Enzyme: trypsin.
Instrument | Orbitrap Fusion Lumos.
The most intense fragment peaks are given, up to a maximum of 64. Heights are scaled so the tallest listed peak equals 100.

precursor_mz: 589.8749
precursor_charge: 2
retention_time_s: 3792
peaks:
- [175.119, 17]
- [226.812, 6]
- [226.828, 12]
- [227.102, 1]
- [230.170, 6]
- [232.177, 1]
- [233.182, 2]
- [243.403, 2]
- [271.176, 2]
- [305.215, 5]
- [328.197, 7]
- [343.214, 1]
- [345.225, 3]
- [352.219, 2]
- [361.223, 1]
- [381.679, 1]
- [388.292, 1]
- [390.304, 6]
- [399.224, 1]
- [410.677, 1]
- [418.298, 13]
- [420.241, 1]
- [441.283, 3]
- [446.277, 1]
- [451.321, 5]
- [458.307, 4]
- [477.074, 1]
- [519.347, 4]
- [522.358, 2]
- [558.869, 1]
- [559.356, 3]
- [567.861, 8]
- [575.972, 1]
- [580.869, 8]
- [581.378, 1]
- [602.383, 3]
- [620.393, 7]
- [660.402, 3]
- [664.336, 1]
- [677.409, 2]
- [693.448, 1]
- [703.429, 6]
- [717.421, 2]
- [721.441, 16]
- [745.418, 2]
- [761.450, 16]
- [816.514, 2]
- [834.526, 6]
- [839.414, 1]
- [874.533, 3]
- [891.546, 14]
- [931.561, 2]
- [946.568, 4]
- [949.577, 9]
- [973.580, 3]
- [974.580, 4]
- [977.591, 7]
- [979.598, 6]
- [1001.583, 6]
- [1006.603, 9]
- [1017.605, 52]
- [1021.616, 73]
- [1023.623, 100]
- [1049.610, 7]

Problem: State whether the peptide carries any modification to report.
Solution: Yes, this peptide has a TMTpro tag on the N-terminus.

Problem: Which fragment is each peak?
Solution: [(175.119, "y1"), (345.225, "y3"), (458.307, "y4"), (559.356, "y5"), (660.402, "y6"), (761.450, "y7"), (418.298, "b1"), (519.347, "b2"), (620.393, "b3"), (721.441, "b4"), (834.526, "b5"), (891.546, "b6"), (271.176, "y2-17"), (328.197, "y3-17"), (441.283, "y4-17"), (602.383, "b3-18"), (703.429, "b4-18"), (816.514, "b5-18"), (390.304, "a1"), (693.448, "a4"), (580.869, "parent-18^2"), (305.215, "whole tag")]

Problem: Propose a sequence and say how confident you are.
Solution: (+304.21)-ITTTIGLR
Confidence in the match: near certain
Runners-up: none in contention

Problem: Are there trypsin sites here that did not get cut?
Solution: There are none.

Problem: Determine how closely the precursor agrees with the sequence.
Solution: The theoretical value, m/z 589.8750, yields a relative error of -0.2 ppm.

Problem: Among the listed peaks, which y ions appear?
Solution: y1, y3, y4, y5, y6 and y7.

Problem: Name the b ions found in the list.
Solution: b1, b2, b3, b4, b5 and b6.